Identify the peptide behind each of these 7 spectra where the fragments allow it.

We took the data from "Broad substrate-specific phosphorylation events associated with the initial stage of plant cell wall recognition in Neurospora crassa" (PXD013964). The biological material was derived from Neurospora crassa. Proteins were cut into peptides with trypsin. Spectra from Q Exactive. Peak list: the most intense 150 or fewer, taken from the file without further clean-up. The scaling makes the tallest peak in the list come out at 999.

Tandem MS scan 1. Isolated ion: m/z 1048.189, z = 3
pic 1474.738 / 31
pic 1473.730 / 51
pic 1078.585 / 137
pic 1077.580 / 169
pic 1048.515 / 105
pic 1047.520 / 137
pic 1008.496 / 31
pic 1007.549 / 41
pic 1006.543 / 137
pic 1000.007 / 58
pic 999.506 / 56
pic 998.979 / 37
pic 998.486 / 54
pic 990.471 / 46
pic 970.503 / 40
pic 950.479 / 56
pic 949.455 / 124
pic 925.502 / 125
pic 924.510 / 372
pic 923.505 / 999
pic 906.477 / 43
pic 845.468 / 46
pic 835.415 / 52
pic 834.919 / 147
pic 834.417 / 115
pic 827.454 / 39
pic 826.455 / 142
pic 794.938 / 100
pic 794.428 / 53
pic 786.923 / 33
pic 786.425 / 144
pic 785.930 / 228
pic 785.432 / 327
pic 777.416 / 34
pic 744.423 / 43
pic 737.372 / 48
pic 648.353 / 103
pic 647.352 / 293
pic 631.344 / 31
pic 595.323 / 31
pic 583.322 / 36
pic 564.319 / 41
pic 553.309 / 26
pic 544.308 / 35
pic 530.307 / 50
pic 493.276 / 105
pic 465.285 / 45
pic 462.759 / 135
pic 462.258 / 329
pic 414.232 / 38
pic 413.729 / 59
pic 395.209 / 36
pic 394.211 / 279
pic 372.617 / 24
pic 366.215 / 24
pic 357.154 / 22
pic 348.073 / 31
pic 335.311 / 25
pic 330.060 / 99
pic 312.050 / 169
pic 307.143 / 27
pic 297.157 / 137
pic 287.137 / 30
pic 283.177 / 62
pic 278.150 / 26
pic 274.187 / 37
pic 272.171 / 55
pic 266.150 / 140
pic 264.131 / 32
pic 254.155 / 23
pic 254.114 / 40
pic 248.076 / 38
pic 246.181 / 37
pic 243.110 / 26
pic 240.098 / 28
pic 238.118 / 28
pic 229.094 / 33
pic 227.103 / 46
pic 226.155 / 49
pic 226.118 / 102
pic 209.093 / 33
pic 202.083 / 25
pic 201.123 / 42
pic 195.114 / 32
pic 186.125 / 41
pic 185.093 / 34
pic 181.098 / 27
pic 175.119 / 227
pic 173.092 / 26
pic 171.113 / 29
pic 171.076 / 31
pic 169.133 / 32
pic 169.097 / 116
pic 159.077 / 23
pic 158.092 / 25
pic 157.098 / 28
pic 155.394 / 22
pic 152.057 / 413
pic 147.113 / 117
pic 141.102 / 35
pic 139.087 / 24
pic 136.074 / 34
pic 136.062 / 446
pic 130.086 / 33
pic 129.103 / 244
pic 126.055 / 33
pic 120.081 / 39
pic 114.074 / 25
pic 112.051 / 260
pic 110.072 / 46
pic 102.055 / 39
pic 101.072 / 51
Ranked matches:
  KNSTLSITSNANNQPPAQ(deam)VAT(ph)PPAQQQVR via the M+1 peak	40%
  KNSTLSITSNANNQPPAQVAT(ph)PPAQQQVR via the M+2 peak	30%
  KNSTLSITSNANN(deam)QPPAQVAT(ph)PPAQQQVR via the M+1 peak	10%
  other	20%
Either deamidation, or the instrument picked a heavier isotope.
Interpreted peaks under the best match:
imm. Q: 101.072
y1-NH3: 158.092
y1: 175.119
b2-NH3: 226.118
PPA internal: 266.150
y2: 274.187
PAQ internal: 297.157
NNQ internal: 357.154
QPPA internal: 394.211
y7^2: 413.729
y7^2 M+1: 414.232
y8^2: 462.258
y8^2 M+1: 462.759
y4: 530.307
b5: 544.308
b6: 631.344
b14^2: 737.372
b7: 744.423
y7: 826.455
y7 M+1: 827.454
b16^2: 834.417
y15^2: 834.919
y15^2 M+1: 835.415
b8: 845.468
y8-NH3: 906.477
y8: 923.505
y8 M+1: 924.510
y19-H3PO4^2: 999.506
y19-H3PO4^2 M+1: 1000.007
y9-H3PO4: 1006.543
y9-H3PO4 M+1: 1007.549
y10-H3PO4: 1077.580
y10-H3PO4 M+1: 1078.585
b14: 1473.730
b14 M+1: 1474.738

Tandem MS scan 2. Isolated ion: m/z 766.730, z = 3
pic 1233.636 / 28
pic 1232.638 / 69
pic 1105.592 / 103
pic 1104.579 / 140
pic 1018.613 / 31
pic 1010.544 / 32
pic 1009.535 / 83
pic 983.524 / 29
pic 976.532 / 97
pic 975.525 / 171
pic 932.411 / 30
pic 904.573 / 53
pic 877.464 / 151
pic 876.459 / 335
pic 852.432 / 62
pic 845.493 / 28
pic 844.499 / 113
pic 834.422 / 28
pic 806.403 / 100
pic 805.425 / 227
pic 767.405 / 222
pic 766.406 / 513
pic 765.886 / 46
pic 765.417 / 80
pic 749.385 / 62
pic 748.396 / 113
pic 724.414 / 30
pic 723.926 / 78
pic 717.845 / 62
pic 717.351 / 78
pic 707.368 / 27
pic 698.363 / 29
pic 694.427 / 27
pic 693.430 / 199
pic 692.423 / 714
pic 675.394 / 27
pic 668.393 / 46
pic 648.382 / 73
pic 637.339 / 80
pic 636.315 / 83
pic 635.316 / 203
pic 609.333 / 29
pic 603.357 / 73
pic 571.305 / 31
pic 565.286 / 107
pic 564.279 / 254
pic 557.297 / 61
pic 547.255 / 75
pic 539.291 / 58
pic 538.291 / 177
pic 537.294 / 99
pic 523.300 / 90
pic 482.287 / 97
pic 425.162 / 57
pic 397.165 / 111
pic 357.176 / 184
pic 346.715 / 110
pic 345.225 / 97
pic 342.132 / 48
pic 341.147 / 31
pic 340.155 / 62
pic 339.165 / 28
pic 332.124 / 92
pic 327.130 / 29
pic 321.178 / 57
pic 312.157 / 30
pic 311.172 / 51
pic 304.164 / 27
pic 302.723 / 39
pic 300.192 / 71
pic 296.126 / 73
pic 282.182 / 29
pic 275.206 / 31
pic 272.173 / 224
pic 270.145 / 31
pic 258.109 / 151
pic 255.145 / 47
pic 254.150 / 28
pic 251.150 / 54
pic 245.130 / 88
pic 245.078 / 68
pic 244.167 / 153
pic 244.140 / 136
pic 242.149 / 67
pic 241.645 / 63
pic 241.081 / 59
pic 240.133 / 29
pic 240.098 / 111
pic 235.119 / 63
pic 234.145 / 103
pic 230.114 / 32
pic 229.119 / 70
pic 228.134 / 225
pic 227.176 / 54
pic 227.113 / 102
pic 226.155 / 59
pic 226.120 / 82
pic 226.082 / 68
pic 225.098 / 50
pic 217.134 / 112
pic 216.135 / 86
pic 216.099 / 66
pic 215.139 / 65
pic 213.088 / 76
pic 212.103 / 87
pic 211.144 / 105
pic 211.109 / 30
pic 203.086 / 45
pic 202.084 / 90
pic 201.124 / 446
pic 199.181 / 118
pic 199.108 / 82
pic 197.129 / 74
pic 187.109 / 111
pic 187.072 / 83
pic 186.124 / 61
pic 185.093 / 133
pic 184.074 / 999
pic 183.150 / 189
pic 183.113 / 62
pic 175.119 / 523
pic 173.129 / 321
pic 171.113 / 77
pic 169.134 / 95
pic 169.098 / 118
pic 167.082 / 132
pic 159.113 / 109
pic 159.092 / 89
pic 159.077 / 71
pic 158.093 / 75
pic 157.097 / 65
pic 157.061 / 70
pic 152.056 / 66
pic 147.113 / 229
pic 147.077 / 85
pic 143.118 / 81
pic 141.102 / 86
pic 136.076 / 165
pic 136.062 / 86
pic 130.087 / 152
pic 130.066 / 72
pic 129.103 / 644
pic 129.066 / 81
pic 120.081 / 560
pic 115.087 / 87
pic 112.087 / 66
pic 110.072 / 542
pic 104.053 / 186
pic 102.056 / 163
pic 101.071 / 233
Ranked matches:
  SRPS(ph)LNSQQNSNVLPIHGLR via the M+1 peak	65%
  SRPSLNS(ph)QQNSNVLPIHGLR via the M+1 peak	5%
  other	30%
Localization is not certain.
Interpreted peaks under the best match:
imm. Q: 101.071
imm. H: 110.072
imm. R-NH3: 112.087
y1-NH3: 158.093
y1: 175.119
b2-NH3: 227.113
y4^2: 241.645
b2: 244.140
y3: 345.225
y6^2: 346.715
y4: 482.287
b5-H3PO4: 523.300
b6-H3PO4: 637.339
y6-NH3: 675.394
y6: 692.423
y6 M+1: 693.430
y6 M+2: 694.427
b8-H3PO4: 852.432
y8: 904.573
b8-H2O: 932.411
y9: 1018.613

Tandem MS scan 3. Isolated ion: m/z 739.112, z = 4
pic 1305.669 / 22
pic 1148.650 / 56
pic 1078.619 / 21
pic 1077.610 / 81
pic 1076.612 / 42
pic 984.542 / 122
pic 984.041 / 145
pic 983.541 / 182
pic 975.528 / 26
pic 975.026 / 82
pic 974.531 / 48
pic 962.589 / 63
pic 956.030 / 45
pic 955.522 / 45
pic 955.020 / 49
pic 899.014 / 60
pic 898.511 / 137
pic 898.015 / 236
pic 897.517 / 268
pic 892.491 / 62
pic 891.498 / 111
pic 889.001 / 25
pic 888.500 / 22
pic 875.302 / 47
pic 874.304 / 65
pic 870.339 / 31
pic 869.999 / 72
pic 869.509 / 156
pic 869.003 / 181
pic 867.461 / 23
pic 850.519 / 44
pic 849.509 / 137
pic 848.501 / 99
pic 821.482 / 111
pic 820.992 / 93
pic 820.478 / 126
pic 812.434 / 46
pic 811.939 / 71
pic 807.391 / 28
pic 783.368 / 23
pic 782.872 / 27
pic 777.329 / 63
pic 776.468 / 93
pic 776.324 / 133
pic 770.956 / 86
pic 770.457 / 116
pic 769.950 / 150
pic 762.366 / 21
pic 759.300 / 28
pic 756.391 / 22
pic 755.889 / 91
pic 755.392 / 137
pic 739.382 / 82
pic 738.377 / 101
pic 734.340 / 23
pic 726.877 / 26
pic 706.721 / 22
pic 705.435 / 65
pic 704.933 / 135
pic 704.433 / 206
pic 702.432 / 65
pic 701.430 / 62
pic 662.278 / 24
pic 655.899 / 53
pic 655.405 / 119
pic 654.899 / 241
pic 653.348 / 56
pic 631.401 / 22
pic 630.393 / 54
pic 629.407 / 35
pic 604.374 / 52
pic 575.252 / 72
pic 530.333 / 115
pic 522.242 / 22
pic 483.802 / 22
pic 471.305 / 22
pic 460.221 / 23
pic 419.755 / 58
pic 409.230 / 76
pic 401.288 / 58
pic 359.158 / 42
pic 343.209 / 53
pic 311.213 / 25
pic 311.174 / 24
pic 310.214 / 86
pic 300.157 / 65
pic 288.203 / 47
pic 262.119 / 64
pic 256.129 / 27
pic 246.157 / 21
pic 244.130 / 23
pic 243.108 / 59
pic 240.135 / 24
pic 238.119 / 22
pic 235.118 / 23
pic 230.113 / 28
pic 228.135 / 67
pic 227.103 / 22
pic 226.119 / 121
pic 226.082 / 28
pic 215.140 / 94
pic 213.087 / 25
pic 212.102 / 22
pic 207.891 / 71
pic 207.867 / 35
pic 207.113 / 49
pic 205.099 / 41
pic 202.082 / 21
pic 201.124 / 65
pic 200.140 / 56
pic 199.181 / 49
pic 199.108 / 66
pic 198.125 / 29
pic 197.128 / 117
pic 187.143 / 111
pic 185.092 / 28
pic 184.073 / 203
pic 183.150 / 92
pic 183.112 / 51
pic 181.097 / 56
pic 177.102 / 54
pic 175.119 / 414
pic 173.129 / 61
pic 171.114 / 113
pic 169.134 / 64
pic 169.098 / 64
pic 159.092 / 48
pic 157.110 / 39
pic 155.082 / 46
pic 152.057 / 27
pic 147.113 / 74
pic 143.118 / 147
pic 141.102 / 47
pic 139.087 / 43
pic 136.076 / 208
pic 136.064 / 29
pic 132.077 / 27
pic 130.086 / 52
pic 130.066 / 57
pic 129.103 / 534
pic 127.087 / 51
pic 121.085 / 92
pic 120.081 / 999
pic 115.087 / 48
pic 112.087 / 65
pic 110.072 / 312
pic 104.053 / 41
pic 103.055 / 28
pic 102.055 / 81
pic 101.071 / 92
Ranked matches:
  KS(ph)FDDSNLGDGPTMVTQLKPNRKPAR via the M+1 peak	55%
  KSFDDS(ph)NLGDGPTMVTQLKPNRKPAR via the M+1 peak	40%
Localization is not certain.
Interpreted peaks under the best match:
imm. Q: 101.071
imm. M: 104.053
imm. R-NH3: 112.087
imm. F: 120.081
imm. F M+1: 121.085
y1-H2O: 157.110
y1: 175.119
b2-H3PO4: 198.125
b3-H2O^2: 213.087
GPT-H2O internal: 238.119
y2: 246.157
GPT internal: 256.129
y3: 343.209
y7^2: 419.755
b4-H3PO4: 460.221
y4: 471.305
y8^2: 483.802
b5-H3PO4: 575.252
y10^2: 604.374
y11^2: 654.899
y11^2 M+1: 655.405
b6-H3PO4: 662.278
y12^2: 704.433
y12^2 M+1: 704.933
y12^2 M+2: 705.435
y13^2: 769.950
y13^2 M+1: 770.457
y13^2 M+2: 770.956
b7-H3PO4: 776.324
b7-H3PO4 M+1: 777.329
y14^2: 820.478
y15^2: 869.003
y15^2 M+1: 869.509
b7: 874.304
b7 M+1: 875.302
y16-H2O^2: 888.500
y16-H2O^2 M+1: 889.001
y16^2: 897.517
y16^2 M+1: 898.015
y16^2 M+2: 898.511
y16^2 M+3: 899.014
y17^2: 955.020
y17^2 M+1: 955.522
y17^2 M+2: 956.030
y18-H2O^2: 974.531
y18-NH3^2: 975.026
y18-NH3^2 M+1: 975.528
y18^2: 983.541
y18^2 M+1: 984.041
y18^2 M+2: 984.542

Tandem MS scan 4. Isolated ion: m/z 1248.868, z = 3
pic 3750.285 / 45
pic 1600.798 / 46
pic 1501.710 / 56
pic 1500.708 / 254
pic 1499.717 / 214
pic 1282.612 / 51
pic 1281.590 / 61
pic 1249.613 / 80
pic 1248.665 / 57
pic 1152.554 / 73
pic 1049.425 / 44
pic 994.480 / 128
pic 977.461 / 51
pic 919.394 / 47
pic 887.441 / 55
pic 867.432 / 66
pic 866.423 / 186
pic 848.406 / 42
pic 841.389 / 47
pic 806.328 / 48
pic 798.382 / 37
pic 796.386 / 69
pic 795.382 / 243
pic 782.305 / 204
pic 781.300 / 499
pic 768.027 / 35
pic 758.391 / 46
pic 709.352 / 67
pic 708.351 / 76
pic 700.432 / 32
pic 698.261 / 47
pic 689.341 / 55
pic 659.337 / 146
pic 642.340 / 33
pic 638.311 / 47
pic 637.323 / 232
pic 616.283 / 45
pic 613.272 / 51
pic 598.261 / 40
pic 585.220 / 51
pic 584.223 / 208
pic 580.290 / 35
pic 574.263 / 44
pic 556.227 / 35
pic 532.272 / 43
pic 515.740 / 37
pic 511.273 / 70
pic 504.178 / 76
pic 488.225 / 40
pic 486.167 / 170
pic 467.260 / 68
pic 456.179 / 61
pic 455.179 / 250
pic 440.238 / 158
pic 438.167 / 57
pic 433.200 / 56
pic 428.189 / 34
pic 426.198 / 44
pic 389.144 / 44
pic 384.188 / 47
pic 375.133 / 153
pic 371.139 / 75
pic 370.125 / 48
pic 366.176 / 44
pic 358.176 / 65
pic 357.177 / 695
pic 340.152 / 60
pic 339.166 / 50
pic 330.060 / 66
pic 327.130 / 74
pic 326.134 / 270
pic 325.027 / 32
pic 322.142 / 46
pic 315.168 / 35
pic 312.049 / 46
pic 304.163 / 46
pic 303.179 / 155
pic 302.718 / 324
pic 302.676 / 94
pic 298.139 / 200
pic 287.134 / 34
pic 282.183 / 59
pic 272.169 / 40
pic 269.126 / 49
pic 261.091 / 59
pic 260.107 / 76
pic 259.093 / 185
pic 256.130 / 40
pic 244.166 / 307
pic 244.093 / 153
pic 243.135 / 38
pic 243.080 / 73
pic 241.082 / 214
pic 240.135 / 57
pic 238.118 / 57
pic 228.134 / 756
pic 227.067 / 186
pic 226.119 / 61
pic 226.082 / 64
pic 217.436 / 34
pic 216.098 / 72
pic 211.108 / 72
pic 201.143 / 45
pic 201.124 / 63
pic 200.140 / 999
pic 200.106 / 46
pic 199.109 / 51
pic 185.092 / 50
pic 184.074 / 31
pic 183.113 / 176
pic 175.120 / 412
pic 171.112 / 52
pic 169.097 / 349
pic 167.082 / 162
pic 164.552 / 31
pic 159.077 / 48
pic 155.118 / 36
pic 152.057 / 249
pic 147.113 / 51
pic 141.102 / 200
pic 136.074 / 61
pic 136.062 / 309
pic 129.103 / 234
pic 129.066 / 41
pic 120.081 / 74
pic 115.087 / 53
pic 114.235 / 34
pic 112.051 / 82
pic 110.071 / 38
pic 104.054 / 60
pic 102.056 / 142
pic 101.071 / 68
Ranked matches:
  NIEMQDMEPASQMTGLTGDTNVESAQASAGS(ph)AHQR via the M+2 peak	85%
  other	15%
Interpreted peaks:
imm. Q: 101.071
imm. E: 102.056
imm. M: 104.054
imm. H: 110.071
y1: 175.120
a2: 200.140
a2 M+1: 201.143
b2-NH3: 211.108
SAG internal: 216.098
b2: 228.134
PAS-H2O internal: 238.118
PAS internal: 256.130
ASQ-H2O internal: 269.126
ASQ internal: 287.134
EPA internal: 298.139
y2: 303.179
TNV internal: 315.168
b3-H2O: 339.166
b3-NH3: 340.152
b3: 357.177
MQD internal: 375.133
PASQ internal: 384.188
y3: 440.238
b4: 488.225
EMQD internal: 504.178
y4: 511.273
y5-H3PO4: 580.290
b5-H2O: 598.261
b5: 616.283
y6-H3PO4: 637.323
y7-H3PO4: 708.351
y7-H3PO4 M+1: 709.352
y8-H3PO4: 795.382
y8-H3PO4 M+1: 796.386
y16-H3PO4^2: 798.382
y7: 806.328
y9-H3PO4: 866.423
y9-H3PO4 M+1: 867.432
y10-H3PO4: 994.480
y12-H3PO4: 1152.554
y13-H3PO4: 1281.590

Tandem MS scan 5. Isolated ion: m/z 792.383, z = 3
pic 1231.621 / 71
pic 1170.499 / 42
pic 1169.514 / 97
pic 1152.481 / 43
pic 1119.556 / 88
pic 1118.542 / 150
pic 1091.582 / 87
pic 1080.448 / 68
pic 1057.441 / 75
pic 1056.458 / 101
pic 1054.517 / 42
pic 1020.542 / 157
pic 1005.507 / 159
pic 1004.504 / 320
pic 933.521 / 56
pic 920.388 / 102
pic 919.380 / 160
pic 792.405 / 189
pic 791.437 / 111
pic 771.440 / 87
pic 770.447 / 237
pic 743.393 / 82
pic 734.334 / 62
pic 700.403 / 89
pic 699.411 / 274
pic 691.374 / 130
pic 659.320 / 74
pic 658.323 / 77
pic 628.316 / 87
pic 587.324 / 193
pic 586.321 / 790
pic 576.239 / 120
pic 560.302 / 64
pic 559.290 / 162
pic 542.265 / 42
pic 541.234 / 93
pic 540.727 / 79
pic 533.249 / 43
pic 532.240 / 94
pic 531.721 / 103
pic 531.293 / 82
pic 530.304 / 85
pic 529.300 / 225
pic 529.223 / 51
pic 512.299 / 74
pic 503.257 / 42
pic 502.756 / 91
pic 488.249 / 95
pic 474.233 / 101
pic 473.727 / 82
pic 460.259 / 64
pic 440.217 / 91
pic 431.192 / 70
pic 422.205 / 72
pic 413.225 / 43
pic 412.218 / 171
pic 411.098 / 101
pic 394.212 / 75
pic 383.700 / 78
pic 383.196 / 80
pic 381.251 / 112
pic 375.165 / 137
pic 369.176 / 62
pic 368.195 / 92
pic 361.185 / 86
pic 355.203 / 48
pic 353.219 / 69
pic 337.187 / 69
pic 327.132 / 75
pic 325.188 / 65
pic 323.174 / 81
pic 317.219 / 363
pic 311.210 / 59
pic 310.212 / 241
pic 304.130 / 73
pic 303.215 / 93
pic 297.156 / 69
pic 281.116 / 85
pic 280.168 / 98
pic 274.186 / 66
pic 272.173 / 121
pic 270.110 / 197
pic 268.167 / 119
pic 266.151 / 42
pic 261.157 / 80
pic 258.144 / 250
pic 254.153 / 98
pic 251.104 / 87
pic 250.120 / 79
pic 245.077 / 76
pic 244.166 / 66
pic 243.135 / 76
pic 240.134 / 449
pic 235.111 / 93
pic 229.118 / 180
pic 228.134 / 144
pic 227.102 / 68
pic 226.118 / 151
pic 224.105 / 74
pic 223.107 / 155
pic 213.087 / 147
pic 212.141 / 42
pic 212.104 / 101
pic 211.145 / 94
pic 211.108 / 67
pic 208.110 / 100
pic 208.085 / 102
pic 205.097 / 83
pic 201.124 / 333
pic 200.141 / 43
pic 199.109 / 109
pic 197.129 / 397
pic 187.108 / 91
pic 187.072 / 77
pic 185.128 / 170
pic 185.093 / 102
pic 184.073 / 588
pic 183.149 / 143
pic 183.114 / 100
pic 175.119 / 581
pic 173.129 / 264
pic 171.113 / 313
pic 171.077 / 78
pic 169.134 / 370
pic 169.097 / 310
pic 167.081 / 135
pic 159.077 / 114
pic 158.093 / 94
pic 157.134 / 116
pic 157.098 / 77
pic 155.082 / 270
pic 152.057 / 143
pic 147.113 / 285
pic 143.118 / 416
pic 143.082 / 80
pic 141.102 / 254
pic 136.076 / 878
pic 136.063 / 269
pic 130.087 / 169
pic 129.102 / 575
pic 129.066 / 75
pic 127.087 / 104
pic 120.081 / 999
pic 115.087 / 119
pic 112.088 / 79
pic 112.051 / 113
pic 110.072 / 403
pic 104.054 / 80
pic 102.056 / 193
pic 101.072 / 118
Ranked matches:
  APYNIS(ph)SPTSALASYALGPDGLK via the M+2 peak	45%
  APYNISS(ph)PTSALASYALGPDGLK via the M+2 peak	30%
  APYNISSPTS(ph)ALASYALGPDGLK via the M+2 peak	15%
  APYNISSPT(ph)SALASYALGPDGLK via the M+2 peak	5%
Localization is not certain.
Interpreted peaks under the best match:
y1-H2O: 129.102
y1-NH3: 130.087
imm. Y: 136.076
a2: 141.102
y1: 147.113
b2: 169.097
y4-NH3^2: 208.110
LGP internal: 268.167
GPD internal: 270.110
y3: 317.219
GPDG internal: 327.132
PYN internal: 375.165
LGPD internal: 383.196
PYNI internal: 488.249
y5: 529.300
y5 M+1: 530.304
a5: 531.293
b5-NH3: 542.265
b5: 559.290
y6: 586.321
y6 M+1: 587.324
b6-H3PO4: 628.316
y7: 699.411
y8: 770.447
y9: 933.521
y10: 1020.542
b10-H2O: 1080.448
y11: 1091.582
b11-NH3: 1152.481

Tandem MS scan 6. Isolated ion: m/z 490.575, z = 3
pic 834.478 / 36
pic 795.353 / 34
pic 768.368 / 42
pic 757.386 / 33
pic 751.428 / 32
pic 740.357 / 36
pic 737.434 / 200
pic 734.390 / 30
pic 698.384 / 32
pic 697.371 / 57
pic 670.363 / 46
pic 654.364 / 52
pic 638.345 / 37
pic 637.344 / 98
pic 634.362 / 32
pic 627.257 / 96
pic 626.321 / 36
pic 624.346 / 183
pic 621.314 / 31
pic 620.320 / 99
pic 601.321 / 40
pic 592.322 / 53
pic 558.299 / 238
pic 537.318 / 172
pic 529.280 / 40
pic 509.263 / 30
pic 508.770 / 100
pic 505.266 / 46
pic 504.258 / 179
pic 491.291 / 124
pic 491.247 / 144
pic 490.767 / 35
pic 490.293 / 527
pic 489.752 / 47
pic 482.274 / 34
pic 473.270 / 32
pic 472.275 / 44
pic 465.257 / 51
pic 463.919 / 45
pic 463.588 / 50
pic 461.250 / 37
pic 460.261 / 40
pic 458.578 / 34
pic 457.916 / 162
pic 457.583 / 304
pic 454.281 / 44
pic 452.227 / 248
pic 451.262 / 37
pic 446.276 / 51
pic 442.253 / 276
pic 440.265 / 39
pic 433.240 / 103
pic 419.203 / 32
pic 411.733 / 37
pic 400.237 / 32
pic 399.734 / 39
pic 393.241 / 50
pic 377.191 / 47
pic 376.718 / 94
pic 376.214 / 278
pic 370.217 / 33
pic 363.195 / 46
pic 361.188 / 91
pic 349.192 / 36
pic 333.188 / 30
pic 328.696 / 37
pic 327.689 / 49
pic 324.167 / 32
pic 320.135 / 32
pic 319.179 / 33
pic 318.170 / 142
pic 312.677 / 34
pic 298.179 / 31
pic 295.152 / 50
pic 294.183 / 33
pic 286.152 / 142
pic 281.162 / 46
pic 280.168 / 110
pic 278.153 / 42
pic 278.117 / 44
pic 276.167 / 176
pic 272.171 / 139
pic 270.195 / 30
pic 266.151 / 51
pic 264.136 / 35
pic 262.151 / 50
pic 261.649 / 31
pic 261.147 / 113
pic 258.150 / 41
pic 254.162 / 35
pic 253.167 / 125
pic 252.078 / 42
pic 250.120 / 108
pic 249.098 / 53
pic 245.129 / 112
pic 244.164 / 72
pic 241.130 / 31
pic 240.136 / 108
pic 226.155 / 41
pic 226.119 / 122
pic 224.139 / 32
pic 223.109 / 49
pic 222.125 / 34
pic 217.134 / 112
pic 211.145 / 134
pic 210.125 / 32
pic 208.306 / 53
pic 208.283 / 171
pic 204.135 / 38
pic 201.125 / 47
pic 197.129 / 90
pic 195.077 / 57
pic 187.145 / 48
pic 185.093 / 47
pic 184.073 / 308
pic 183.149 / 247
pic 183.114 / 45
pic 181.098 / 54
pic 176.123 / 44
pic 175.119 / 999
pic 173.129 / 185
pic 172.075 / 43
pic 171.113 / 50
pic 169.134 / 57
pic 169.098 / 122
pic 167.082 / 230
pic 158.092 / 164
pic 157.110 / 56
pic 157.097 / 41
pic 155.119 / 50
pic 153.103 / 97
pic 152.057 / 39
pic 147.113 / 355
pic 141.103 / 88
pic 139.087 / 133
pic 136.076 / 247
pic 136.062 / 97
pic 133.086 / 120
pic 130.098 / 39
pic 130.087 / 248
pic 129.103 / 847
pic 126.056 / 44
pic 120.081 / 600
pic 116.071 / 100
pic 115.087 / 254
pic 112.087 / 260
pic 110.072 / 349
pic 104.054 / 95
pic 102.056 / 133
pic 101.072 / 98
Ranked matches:
  REPS(ph)PAPPPRER via the M+1 peak	99%
Interpreted peaks:
imm. E: 102.056
imm. R-NH3: 112.087
y1-H2O: 157.110
y1-NH3: 158.092
y1: 175.119
y1 M+1: 176.123
y3-NH3^2: 222.125
PAP internal: 266.151
b2: 286.152
y5-NH3^2: 319.179
y5^2: 327.689
y6^2: 376.214
y6^2 M+1: 376.718
y7^2: 411.733
y3-H2O: 442.253
y8-H2O^2: 451.262
b4-H3PO4: 452.227
parent-H3PO4^3: 457.583
parent-H3PO4^3 M+1: 457.916
y3: 460.261
b6-H3PO4: 620.320
PS(ph)PAPP internal: 627.257
y5-NH3: 637.344
y5-NH3 M+1: 638.345
y5: 654.364
y6-NH3: 734.390
y6: 751.428

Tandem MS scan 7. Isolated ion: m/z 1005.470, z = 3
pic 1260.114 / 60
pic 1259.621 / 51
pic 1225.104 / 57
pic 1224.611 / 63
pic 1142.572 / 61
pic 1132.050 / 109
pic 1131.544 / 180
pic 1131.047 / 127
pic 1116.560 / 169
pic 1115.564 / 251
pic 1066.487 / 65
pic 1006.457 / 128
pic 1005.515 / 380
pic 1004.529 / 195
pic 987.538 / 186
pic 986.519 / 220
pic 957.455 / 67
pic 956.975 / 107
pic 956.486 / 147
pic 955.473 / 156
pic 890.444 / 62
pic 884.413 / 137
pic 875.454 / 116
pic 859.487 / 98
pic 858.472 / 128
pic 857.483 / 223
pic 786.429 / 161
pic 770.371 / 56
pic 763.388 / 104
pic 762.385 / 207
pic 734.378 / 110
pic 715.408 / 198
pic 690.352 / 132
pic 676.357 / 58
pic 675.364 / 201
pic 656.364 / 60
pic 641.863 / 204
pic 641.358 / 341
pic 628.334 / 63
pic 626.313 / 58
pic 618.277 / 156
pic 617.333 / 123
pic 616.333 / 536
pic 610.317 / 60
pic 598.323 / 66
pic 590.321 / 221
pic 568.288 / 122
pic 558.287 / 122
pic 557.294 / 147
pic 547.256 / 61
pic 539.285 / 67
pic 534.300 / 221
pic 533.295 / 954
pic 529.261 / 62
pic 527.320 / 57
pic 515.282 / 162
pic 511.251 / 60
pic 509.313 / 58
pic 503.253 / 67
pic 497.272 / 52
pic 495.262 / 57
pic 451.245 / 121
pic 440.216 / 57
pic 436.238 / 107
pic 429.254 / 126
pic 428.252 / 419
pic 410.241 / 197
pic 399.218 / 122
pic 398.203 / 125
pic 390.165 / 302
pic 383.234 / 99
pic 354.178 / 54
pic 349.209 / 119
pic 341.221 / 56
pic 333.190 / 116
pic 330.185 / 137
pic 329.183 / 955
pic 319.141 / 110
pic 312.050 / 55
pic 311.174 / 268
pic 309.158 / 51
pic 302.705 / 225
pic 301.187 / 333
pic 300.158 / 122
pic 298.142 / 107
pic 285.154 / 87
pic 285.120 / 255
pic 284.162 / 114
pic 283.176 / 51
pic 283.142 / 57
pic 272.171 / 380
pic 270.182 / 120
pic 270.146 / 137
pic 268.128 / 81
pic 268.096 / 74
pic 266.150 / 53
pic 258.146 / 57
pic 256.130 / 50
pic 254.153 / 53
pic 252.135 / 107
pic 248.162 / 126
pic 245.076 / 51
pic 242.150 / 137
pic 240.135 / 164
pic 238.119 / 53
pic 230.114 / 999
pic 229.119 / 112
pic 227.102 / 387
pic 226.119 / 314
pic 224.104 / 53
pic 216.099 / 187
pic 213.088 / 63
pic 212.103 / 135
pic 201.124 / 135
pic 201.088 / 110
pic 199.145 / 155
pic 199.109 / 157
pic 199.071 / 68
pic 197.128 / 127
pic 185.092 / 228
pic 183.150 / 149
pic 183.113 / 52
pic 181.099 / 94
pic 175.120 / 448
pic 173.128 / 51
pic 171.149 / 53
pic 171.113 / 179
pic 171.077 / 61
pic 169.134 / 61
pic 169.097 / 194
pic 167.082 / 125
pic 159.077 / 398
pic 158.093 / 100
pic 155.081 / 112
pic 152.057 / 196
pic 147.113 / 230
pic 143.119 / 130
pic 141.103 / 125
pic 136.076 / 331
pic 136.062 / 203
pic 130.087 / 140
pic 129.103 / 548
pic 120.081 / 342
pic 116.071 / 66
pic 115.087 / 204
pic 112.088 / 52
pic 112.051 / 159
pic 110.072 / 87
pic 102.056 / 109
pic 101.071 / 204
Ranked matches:
  SAAVVVEAPEYLDEDNNLEAAVT(ph)PSTTK via the M+1 peak	99%
Interpreted peaks:
imm. E: 102.056
y2-NH3^2: 116.071
y1-H2O: 129.103
y1-NH3: 130.087
imm. Y: 136.076
y1: 147.113
b2: 159.077
b3-H2O: 212.103
b3: 230.114
AAV internal: 242.150
y2: 248.162
y5-H2O^2: 258.146
AVV internal: 270.182
EAP internal: 298.142
VEA internal: 300.158
a4: 301.187
b4-H2O: 311.174
b4: 329.183
b4 M+1: 330.185
AAVV internal: 341.221
y3: 349.209
PEY internal: 390.165
b5-H2O: 410.241
b5: 428.252
b5 M+1: 429.254
y4: 436.238
PEYL internal: 503.253
b6-H2O: 509.313
y5-H2O: 515.282
b6: 527.320
y5: 533.295
y5 M+1: 534.300
y6-H3PO4: 616.333
y6-H3PO4 M+1: 617.333
PEYLD internal: 618.277
b7: 656.364
y9-H3PO4: 857.483
y8: 884.413
y10-H3PO4: 986.519
y10-H2O: 1066.487